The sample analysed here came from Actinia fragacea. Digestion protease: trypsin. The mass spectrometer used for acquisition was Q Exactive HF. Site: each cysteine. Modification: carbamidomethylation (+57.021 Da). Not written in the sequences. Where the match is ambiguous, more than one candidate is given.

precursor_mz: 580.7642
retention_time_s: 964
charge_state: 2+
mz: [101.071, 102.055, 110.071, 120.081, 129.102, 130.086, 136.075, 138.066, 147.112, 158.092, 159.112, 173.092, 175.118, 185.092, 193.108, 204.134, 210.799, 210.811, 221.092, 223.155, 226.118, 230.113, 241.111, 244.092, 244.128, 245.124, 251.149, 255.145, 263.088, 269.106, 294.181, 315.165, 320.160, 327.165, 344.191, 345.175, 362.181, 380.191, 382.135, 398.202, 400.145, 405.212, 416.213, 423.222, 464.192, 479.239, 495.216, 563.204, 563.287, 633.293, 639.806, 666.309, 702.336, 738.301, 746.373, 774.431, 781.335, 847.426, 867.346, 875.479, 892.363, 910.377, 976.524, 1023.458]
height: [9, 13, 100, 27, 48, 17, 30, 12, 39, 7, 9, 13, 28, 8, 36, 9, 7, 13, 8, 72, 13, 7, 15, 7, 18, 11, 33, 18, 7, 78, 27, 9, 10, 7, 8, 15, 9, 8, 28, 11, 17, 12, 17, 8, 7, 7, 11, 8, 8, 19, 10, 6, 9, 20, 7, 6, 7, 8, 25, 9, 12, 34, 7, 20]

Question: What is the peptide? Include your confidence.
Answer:
#1 HIEDQDEFK: 99%

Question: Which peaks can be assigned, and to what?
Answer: Q immonium 101.071; E immonium 102.055; H immonium 110.071; F immonium 120.081; y1-H2O 129.102; y1-NH3 130.086; y1 147.112; a2 223.155; int. DQ 244.092; b2 251.149; y2 294.181; b3-H2O 362.181; b3 380.191; y3-H2O 405.212; y3 423.222; b4 495.216; y5 666.309; b6 738.301; y6 781.335; b7 867.346; y7-H2O 892.363; y7 910.377; y8 1023.458

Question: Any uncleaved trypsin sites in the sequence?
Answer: It has none.

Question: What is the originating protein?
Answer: glutamine--fructose-6-phosphate transaminase (isomerizing) (LOC116298194, A0A6P8IAX9, Actinia tenebrosa), residues 64 to 72.

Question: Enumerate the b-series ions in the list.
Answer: b2, b3, b4, b6 and b7.